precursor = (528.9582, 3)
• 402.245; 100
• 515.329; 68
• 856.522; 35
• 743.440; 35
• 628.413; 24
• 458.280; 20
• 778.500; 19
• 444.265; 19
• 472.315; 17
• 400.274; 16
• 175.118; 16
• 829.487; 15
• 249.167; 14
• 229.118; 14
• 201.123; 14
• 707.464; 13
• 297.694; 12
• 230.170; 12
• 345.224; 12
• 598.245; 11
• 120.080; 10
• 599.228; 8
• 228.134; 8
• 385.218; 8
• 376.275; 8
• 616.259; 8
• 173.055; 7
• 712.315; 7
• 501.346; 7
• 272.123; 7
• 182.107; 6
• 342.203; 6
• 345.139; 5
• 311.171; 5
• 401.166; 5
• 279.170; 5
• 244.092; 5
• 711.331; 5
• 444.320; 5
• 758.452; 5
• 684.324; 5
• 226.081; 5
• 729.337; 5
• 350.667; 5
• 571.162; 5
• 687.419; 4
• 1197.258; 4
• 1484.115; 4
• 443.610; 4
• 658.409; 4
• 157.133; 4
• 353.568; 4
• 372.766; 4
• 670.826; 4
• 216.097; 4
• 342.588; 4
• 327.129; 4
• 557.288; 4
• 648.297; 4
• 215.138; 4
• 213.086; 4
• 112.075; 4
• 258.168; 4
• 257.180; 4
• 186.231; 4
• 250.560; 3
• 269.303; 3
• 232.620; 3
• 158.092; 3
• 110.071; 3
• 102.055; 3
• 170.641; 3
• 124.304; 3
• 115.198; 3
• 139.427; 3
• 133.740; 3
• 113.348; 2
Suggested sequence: GDVENTILDILGGLR
How sure: 0.99
PTMs: none; Precursor error: +0.6 ppm; Bonds covered: 11 of 14; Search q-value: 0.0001; Source protein: GMP reductase (GMPR, A0ABI7Z2Y3); Protein positions: 295-309; Taxon: Felis catus
Ion assignments: 102.055 (immonium E), 158.092 (y1-NH3), 173.055 (b2), 175.118 (y1), 201.123 (int(VE-CO)), 215.138 (int(TI)), 216.097 (int(NT)), 226.081 (int(EN-H2O)), 228.134 (int(LGG)), 229.118 (int(VE)), 244.092 (int(EN)), 258.168 (y5++), 272.123 (b3), 327.129 (int(ENT-H2O)), 342.203 (int(ILD)), 345.139 (int(ENT)), 345.224 (y3), 385.218 (y4-NH3), 401.166 (b4), 402.245 (y4), 515.329 (y5), 598.245 (b6-H2O), 599.228 (b6-NH3), 616.259 (b6), 628.413 (y6), 711.331 (b7-H2O), 712.315 (b7-NH3), 729.337 (b7), 743.440 (y7), 856.522 (y8)

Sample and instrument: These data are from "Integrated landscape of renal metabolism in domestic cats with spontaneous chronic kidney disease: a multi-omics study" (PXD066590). The origin of the sample is Felis catus. Conditions of this sample: material: kidney cortex. Digest: trypsin. The instrument used was Orbitrap Fusion Lumos.